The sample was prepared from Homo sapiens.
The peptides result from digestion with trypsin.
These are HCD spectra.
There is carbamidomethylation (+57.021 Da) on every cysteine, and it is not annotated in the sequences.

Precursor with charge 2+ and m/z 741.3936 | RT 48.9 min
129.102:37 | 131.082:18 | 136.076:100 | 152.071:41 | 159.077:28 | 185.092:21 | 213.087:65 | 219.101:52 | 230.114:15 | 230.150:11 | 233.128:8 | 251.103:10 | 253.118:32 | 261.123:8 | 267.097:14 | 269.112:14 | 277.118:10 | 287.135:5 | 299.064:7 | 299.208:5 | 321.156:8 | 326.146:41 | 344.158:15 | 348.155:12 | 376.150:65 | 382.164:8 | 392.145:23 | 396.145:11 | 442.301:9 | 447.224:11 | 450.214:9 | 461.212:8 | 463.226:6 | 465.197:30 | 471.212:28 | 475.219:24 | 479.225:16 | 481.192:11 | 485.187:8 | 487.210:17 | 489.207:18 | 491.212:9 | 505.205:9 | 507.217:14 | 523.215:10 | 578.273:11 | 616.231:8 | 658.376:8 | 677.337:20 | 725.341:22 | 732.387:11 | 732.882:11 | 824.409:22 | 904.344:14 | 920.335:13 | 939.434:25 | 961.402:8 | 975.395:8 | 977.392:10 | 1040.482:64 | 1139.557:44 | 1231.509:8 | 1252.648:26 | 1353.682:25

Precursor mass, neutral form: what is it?
Neutral mass = 2 × (m/z − 1.00728) = 1480.773 Da.

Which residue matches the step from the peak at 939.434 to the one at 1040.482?
The residue matching the gap of 101.048 is threonine (T), residue mass 101.048.

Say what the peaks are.
  230.15 b2
  442.30 b4
  450.21 y4
  461.21 y8-H2O 2+
  578.27 y5
  658.38 b6
  677.34 y12 2+
  725.34 y6
  732.39 parent-H2O 2+
  732.88 parent-NH3 2+
  824.41 y7
  939.43 y8
  1040.48 y9
  1139.56 y10
  1252.65 y11
  1353.68 y12

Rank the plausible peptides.
KTIVTDVFQGSMR (confident)